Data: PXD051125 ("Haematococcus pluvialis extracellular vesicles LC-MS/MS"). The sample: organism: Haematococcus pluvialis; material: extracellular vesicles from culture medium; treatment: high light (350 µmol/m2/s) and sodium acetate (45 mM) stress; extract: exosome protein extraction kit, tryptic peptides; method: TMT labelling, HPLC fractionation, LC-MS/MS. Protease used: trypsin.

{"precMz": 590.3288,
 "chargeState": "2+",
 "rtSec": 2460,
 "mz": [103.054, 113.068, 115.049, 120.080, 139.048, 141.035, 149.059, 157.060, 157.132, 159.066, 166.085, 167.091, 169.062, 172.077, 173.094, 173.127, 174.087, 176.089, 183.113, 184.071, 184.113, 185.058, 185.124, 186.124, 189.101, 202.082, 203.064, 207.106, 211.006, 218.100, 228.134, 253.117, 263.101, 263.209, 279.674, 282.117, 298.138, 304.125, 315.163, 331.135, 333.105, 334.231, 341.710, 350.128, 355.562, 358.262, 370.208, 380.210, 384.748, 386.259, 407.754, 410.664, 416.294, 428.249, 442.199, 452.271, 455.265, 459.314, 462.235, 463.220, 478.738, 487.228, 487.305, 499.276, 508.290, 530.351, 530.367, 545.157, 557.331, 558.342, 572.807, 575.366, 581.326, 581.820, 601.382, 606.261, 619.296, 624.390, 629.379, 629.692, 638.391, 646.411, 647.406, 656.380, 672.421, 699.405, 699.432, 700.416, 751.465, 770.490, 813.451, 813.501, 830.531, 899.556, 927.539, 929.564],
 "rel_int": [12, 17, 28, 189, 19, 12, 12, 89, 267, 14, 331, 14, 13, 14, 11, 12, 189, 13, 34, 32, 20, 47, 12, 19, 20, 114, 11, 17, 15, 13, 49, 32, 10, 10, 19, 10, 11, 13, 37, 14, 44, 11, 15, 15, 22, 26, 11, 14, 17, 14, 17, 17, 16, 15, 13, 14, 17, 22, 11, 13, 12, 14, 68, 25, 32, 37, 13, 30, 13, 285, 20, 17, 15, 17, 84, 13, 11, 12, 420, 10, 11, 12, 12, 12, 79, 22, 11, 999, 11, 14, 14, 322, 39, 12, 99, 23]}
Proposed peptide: (tmt)-GVTAAAINSF
Confidence: confident
Chemical formula: C50[13C]4H87N12[15N]O16
Theoretical neutral mass: 1178.6498 Da
Precursor error: -5.7 ppm
Cleavages seen: 8 of 9
Protein match: Glutaminyl-tRNA synthetase (HaLaN_27440, A0A6A0AA10)
Protein positions: 484-493
Precursor neutral mass: 1178.643 Da
Peptide ends: one end was not made by the enzyme
Peaks accounted for: Imm-F at 120.08, y1 at 166.09, internal NS-CO at 174.09, internal NS-H2O at 184.07, internal NS at 202.08, internal IN at 228.13, y2 at 253.12, internal INS at 315.16, a2 at 358.26, internal AAIN at 370.21, b2 at 386.26, a3 at 459.31, y4-H2O at 462.24, y4-NH3 at 463.22, b3 at 487.31, a4 at 530.35, b4 at 558.34, p-H2O^2+ at 581.33, p-NH3^2+ at 581.82, a5 at 601.38, b5 at 629.38, a6 at 672.42, b6 at 700.42, b7 at 813.50, b8 at 927.54